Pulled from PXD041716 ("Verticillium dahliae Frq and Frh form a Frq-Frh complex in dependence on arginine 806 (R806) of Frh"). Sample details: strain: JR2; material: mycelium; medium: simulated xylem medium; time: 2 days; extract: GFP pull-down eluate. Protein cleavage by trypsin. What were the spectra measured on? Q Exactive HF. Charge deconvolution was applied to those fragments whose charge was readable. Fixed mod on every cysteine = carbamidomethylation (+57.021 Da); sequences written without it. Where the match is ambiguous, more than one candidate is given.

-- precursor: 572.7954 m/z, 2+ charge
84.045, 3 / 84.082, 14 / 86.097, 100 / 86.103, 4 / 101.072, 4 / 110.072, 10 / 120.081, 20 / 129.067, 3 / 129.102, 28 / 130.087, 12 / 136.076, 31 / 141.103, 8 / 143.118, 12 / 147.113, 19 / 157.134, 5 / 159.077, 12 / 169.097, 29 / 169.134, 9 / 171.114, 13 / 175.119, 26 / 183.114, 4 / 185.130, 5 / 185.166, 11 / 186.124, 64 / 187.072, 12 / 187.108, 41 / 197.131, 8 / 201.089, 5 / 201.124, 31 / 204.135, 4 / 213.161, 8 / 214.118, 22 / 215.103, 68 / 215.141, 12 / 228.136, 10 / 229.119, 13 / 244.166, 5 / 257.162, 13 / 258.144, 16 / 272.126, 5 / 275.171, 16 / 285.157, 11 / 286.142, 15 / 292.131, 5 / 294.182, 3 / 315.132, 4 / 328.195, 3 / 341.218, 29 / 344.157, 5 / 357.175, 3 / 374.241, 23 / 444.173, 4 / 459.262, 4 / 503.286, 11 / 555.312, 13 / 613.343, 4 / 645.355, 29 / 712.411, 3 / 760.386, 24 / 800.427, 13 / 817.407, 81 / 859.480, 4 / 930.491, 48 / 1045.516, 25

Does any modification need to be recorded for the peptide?
No reportable modification.

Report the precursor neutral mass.
By the relation M = (m/z − 1.00728) × 2, M is 1143.576 Da.

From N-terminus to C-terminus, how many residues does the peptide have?
11 residues in total.

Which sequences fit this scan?
VDLGDAAEVQK - very high

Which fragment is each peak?
84.045 -> imm. E-H2O, 84.082 -> imm. K-NH3, 86.097 -> imm. L/I, 101.072 -> imm. Q, 129.102 -> y1-H2O+, 130.087 -> y1-NH3+, 143.118 -> internal LG-CO, 147.113 -> y1+, 159.077 -> internal DA-CO, 171.114 -> internal LG, 187.072 -> internal DA, 187.108 -> a2+, 201.089 -> internal AE, 201.124 -> internal DL-CO, 215.103 -> b2+, 228.136 -> internal VQ, 229.119 -> internal DL, 257.162 -> y2-H2O+, 258.144 -> y2-NH3+, 272.126 -> internal AAE, 275.171 -> y2+, 286.142 -> internal DLG, 315.132 -> internal GDAA, 357.175 -> internal EVQ, 374.241 -> y3+, 503.286 -> y4+, 645.355 -> y6+, 760.386 -> y7+, 817.407 -> y8+, 930.491 -> y9+, 1045.516 -> y10+

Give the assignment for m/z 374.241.
m/z 374.241 is identified as y3+, representing the last 3 residues (VQK), charge 1+.

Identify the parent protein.
RmlD-like substrate binding domain-containing protein (BJF96_g7179, A0AA44WH30), residues 46 to 56; number of other genes with the same peptide: 1.

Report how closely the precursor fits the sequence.
That is an error of -0.8 ppm, since the calculated m/z is 572.7959.

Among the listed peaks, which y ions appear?
y1, y2, y3, y4, y6, y7, y8, y9 and y10.